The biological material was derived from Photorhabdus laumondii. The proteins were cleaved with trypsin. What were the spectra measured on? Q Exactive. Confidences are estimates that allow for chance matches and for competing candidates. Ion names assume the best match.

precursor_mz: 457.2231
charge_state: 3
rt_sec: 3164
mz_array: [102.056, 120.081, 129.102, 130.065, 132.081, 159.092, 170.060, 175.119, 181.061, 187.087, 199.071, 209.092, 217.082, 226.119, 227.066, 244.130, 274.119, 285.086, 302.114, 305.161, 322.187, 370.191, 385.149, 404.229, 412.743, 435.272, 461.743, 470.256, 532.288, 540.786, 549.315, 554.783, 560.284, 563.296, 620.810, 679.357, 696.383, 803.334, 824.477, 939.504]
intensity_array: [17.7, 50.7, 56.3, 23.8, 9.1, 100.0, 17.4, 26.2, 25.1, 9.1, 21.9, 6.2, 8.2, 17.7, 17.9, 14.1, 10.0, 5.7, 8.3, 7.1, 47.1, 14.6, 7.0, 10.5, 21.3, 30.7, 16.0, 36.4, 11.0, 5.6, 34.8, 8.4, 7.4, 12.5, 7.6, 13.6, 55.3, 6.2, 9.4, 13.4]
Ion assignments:
mz,ion
175.119,y_1 +R
322.187,y_2 +F
435.272,y_3 +L
549.315,y_4 +N
696.383,y_5 +F
824.477,y_6 +K
412.743,y_6++
939.504,y_7 +D
470.256,y_7++
563.296,y_8++ +W
620.810,y_9++ +D
305.161,y_2-NH3
532.288,y_4-NH3
679.357,y_5-NH3
404.229,y_6-NH3++
461.743,y_7-NH3++
554.783,y_8-NH3++
227.066,b_2-H2O
803.334,b_6-H2O
102.056,a_1
217.082,a_2
244.130,int DK
274.119,int DW-CO
302.114,int DW
120.081,F immonium
159.092,W immonium
Interpretation: EDWDKFNLFR (almost certain)
Elemental formula: C64H88N16O18 | Theoretical neutral mass: 1368.6463 Da | Mass error: +0.9 ppm | Explained intensity: 72% | Bonds covered: 9 of 9 | From protein: Na(+)-translocating NADH-quinone reductase subunit F (nqrF, A0A6L9JTP9) | Protein positions: 190-199 | Measured neutral mass: 1368.647 Da